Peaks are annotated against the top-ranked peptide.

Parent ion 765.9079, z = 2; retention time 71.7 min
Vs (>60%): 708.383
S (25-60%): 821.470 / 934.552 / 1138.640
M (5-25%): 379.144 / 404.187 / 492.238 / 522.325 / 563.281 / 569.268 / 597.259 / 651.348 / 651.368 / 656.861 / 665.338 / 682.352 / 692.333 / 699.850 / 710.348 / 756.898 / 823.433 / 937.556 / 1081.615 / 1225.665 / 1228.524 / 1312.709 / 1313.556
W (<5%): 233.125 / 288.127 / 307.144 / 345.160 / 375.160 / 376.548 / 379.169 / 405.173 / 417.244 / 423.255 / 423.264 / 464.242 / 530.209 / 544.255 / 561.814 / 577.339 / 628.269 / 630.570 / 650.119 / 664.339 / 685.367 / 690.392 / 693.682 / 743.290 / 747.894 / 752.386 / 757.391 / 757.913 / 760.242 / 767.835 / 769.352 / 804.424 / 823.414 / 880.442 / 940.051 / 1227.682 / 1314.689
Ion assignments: y6 (708.383), y7 (821.470), y8 (934.552), y10 (1138.640), y5 (651.368), b7 (710.348), y9 (1081.615), y4 (522.325), y11 (1225.665), b7-18 (692.333), b6 (597.259), b8 (823.433), prec-18(2+) (756.898), a6 (569.268), a7 (682.352), y12 (1312.709), y12(2+) (656.861), b4-18 (375.160), b9 (880.442), prec-17(2+) (757.391), y3 (423.264), y6-18 (690.392), b3-18 (288.127)
Call: AFSSGFLLGEVLYK (99%)
Modified residues: none | Formula: C74H111N15O20 | Theoretical neutral mass: 1529.8130 Da | Intensity explained: 67% | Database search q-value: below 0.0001

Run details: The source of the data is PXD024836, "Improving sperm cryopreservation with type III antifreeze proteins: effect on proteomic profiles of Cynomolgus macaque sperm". Experimental condition: organism: Macaca fascicularis; material: sperm. The proteins were cleaved with trypsin. The spectra were recorded on timsTOF Pro.